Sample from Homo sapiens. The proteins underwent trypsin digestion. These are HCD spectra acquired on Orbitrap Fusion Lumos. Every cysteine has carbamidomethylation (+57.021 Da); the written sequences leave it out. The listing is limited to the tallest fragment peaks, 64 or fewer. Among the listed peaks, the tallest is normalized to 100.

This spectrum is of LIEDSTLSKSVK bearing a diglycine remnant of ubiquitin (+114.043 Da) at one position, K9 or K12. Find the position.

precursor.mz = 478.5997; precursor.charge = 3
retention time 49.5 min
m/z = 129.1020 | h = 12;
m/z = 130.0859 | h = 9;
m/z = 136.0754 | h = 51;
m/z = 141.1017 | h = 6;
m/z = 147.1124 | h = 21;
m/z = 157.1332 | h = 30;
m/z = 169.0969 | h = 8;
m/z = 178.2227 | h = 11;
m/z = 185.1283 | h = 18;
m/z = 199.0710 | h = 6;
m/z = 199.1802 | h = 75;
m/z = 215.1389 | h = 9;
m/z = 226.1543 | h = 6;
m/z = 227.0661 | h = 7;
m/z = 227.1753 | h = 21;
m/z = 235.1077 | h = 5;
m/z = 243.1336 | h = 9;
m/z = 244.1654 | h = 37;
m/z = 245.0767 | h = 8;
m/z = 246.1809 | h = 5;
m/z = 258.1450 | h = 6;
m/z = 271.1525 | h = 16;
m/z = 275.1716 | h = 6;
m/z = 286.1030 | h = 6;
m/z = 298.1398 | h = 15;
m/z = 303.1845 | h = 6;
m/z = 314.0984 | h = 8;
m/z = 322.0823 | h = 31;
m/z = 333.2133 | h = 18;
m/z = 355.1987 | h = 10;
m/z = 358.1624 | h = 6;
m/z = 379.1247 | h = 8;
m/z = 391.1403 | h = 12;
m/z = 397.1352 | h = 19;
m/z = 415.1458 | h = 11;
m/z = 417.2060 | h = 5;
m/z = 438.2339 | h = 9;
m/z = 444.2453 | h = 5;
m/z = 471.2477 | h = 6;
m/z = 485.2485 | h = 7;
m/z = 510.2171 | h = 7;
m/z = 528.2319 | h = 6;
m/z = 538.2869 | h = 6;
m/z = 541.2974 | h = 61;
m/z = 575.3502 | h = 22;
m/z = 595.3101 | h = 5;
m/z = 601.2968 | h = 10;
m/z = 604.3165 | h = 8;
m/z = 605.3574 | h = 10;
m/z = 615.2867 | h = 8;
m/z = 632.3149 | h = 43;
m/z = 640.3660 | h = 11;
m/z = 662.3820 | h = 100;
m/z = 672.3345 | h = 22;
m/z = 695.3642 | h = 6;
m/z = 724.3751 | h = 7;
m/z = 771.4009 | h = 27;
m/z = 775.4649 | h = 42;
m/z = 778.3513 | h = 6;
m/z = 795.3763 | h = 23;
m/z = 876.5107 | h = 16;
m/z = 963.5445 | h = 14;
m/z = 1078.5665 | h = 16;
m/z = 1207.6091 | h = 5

Localization to K9 is in line with y1 at 147.1124, y2 at 246.1809 and y3 at 333.2133; localization to K12 is not. Answer: K9 (LIEDSTLSK(gg)SVK).

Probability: 0.99
Assigned peaks: y1 147.1124; y2 246.1809; y3 333.2133; y4 575.3502; y5 662.3820; y6 775.4649; y7 876.5107; y8 963.5445; y9 1078.5665; y10 1207.6091; y10^2+ 604.3165; b2 227.1753; b4 471.2477; y1-H2O 129.1020; y1-NH3 130.0859; y10-H2O^2+ 595.3101; a2 199.1802; int IED 358.1624; int SK(gg)S 417.2060